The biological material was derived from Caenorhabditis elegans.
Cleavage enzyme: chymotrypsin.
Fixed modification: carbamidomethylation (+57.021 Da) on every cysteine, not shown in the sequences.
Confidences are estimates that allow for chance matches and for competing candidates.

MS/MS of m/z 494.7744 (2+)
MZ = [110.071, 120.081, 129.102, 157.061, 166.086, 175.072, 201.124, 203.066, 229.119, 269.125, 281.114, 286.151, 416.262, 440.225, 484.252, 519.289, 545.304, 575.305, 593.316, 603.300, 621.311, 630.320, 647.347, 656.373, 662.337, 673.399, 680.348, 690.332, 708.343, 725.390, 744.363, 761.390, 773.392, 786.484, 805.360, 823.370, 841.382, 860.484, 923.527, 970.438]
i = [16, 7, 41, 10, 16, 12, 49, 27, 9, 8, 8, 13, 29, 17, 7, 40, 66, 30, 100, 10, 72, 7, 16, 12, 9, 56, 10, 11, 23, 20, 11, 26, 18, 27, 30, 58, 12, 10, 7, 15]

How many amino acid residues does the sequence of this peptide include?
8 residues.

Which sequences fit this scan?
- SDLKEIRQ [99%]

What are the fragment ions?
545.304: y4+, 673.399: y5+, 416.262: y3+, 203.066: b2+, 786.484: y6+, 286.151: y2-NH3+, 175.072: a2+, 656.373: y5-NH3+

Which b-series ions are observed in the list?
b2.

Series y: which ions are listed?
y3, y4, y5 and y6.

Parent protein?
NADH-ubiquinone oxidoreductase 75 kDa subunit, mitochondrial (nuo-5, Q9N4Y8), residues 637 to 644.